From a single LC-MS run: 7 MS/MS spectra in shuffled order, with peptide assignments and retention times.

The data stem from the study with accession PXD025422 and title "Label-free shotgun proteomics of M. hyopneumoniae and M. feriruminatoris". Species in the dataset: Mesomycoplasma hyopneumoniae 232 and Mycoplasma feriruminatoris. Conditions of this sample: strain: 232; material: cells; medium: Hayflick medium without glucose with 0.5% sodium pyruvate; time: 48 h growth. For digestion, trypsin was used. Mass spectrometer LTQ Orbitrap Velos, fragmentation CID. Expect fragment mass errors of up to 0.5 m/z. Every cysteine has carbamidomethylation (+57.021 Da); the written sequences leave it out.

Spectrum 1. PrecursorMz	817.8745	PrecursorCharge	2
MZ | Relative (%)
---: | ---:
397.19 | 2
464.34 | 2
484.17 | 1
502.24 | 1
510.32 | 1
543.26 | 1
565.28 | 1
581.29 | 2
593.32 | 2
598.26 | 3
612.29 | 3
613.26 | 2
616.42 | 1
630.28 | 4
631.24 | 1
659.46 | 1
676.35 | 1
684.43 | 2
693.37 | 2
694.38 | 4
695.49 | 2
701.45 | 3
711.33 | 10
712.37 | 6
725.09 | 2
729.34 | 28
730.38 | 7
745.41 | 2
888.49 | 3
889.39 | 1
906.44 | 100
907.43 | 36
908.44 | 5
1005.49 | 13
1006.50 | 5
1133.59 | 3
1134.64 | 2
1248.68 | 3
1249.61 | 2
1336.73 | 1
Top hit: ADLSDQVPDTESETK
Estimated probability: 99%
Peak annotations:
  593.32 y5
  694.38 y6
  906.44 y8
  1005.49 y9
  1133.59 y10
  1248.68 y11
  725.09 y13++
  630.28 b6
  729.34 b7
  888.49 y8-H2O
  612.29 b6-H2O
  711.33 b7-H2O
  701.45 a7
  631.24 b6 M+1
  695.49 y6 M+1
  730.38 b7 M+1
  907.43 y8 M+1
  1006.50 y9 M+1
  1134.64 y10 M+1
  1249.61 y11 M+1
RT (min): 44.5

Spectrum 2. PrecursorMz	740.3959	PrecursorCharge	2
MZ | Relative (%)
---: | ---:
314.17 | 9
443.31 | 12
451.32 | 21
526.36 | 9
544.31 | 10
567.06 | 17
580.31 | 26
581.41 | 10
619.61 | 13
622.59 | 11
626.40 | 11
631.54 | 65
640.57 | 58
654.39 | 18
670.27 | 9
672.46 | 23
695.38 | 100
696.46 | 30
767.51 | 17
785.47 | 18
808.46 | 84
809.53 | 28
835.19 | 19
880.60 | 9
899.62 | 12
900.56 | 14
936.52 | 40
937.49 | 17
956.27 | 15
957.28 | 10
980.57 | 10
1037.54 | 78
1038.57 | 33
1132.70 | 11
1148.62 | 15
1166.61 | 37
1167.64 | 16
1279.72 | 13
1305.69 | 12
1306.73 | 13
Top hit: SLLETQIDEYIR
Estimated probability: 90%
Peak annotations:
  451.32 y3
  580.31 y4
  695.38 y5
  808.46 y6
  936.52 y7
  1037.54 y8
  1166.61 y9
  1279.72 y10
  640.57 y10++
  314.17 b3
  443.31 b4
  544.31 b5
  672.46 b6
  785.47 b7
  900.56 b8
  1305.69 b11
  1148.62 y9-H2O
  631.54 y10-H2O++
  526.36 b5-H2O
  654.39 b6-H2O
  767.51 b7-H2O
  581.41 y4 M+1
  696.46 y5 M+1
  809.53 y6 M+1
  937.49 y7 M+1
  1038.57 y8 M+1
  1167.64 y9 M+1
  1306.73 b11 M+1
RT (min): 89.4

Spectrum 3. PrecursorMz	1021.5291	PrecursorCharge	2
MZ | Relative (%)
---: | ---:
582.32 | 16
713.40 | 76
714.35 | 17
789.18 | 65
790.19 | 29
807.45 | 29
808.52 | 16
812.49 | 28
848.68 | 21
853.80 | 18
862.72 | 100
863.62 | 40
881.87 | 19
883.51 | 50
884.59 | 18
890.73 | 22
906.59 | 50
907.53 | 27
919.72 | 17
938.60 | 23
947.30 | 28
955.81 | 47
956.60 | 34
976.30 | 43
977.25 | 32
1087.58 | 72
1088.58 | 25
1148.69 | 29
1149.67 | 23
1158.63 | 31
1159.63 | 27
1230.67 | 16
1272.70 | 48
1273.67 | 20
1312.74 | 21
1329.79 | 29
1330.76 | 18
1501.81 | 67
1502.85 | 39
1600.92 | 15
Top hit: ITNLVTQNAGFAVGHQQML
Estimated probability: 99%
Peak annotations:
  713.40 y6
  812.49 y7
  883.51 y8
  1087.58 y10
  1158.63 y11
  1272.70 y12
  1501.81 y14
  1600.92 y15
  884.59 b8
  1230.67 b12
  1329.79 b13
  890.73 b17++
  848.68 y16-H2O++
  938.60 b9-NH3
  1312.74 b13-NH3
  714.35 y6 M+1
  1088.58 y10 M+1
  1273.67 y12 M+1
  1330.76 b13 M+1
  1502.85 y14 M+1
RT (min): 83.1

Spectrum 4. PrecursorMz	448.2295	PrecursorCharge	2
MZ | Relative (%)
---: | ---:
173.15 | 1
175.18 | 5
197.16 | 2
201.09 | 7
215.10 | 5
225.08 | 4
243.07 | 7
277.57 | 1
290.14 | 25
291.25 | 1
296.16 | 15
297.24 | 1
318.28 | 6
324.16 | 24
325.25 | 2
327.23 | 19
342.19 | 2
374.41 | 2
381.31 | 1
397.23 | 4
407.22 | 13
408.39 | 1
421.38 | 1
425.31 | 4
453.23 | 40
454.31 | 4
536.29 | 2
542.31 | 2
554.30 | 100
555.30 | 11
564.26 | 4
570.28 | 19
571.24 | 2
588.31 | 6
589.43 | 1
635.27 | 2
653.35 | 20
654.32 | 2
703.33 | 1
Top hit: ELVTYDR
Estimated probability: 99%
Peak annotations:
  175.18 y1
  290.14 y2
  453.23 y3
  554.30 y4
  653.35 y5
  327.23 y5++
  243.07 b2
  342.19 b3
  318.28 y5-H2O++
  225.08 b2-H2O
  324.16 b3-H2O
  425.31 b4-H2O
  588.31 b5-H2O
  215.10 a2
  454.31 y3 M+1
  555.30 y4 M+1
  589.43 b5-H2O M+1
  654.32 y5 M+1
RT (min): 38.8

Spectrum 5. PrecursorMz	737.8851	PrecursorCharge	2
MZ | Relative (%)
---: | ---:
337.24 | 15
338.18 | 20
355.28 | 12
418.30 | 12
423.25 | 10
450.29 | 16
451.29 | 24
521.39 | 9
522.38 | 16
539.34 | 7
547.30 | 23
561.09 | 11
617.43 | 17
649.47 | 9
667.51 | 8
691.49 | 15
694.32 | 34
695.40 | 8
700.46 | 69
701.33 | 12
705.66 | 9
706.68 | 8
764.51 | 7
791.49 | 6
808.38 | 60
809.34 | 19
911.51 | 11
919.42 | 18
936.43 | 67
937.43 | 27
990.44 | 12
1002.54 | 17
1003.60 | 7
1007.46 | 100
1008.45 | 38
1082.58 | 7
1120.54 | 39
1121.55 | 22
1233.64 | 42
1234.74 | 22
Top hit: QILLAQNFENER
Estimated probability: 99%
Peak annotations:
  418.30 y3
  547.30 y4
  694.32 y5
  808.38 y6
  936.43 y7
  1007.46 y8
  1120.54 y9
  561.09 y9++
  1233.64 y10
  617.43 y10++
  355.28 b3
  539.34 b5
  667.51 b6
  791.49 y6-NH3
  919.42 y7-NH3
  990.44 y8-NH3
  337.24 b3-H2O
  338.18 b3-NH3
  450.29 b4-H2O
  451.29 b4-NH3
  521.39 b5-H2O
  522.38 b5-NH3
  649.47 b6-H2O
  764.51 b7-NH3
  911.51 b8-NH3
  695.40 y5 M+1
  809.34 y6 M+1
  937.43 y7 M+1
  1008.45 y8 M+1
  1121.55 y9 M+1
  1234.74 y10 M+1
RT (min): 70.2

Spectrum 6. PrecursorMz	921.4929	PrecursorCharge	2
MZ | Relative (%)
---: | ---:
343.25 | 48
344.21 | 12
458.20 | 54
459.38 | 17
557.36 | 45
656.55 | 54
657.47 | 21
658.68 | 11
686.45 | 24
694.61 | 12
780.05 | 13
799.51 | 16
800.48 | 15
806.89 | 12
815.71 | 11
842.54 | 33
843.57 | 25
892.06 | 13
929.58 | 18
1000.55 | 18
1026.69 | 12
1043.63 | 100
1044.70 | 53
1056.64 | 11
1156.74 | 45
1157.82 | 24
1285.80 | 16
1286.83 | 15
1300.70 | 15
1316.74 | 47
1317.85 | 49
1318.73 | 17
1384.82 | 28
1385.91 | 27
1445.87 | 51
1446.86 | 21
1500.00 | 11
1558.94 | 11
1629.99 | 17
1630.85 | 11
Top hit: VLALECLNSWVVDPVK
Estimated probability: 99%
Peak annotations:
  343.25 y3
  458.20 y4
  557.36 y5
  656.55 y6
  842.54 y7
  929.58 y8
  1043.63 y9
  1156.74 y10
  1316.74 y11
  1445.87 y12
  1558.94 y13
  780.05 y13++
  1629.99 y14
  815.71 y14++
  686.45 b6
  799.51 b7
  1000.55 b9
  1285.80 b11
  1384.82 b12
  1026.69 y9-NH3
  459.38 y4 M+1
  657.47 y6 M+1
  1044.70 y9 M+1
  1157.82 y10 M+1
  1286.83 b11 M+1
  1317.85 y11 M+1
  1385.91 b12 M+1
  1446.86 y12 M+1
  1630.85 y14 M+1
RT (min): 104.1

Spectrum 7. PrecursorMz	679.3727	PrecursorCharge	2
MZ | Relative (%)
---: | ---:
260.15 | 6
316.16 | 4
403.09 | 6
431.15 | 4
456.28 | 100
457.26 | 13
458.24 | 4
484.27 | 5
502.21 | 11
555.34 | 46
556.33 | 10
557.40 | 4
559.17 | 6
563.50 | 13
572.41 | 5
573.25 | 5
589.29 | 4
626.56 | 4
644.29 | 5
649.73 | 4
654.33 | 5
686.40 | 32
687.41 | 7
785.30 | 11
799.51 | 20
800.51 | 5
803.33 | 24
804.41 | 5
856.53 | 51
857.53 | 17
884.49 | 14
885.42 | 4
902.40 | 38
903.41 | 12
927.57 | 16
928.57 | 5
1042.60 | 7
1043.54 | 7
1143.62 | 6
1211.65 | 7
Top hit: VDTDAGLMVPVIK
Estimated probability: 99%
Peak annotations:
  260.15 y2
  456.28 y4
  555.34 y5
  686.40 y6
  799.51 y7
  856.53 y8
  927.57 y9
  1042.60 y10
  1143.62 y11
  572.41 y11++
  316.16 b3
  431.15 b4
  502.21 b5
  559.17 b6
  803.33 b8
  902.40 b9
  1211.65 b12
  563.50 y11-H2O++
  484.27 b5-H2O
  654.33 b7-H2O
  785.30 b8-H2O
  884.49 b9-H2O
  403.09 a4
  644.29 a7
  457.26 y4 M+1
  556.33 y5 M+1
  687.41 y6 M+1
  800.51 y7 M+1
  804.41 b8 M+1
  857.53 y8 M+1
  903.41 b9 M+1
  928.57 y9 M+1
RT (min): 76.7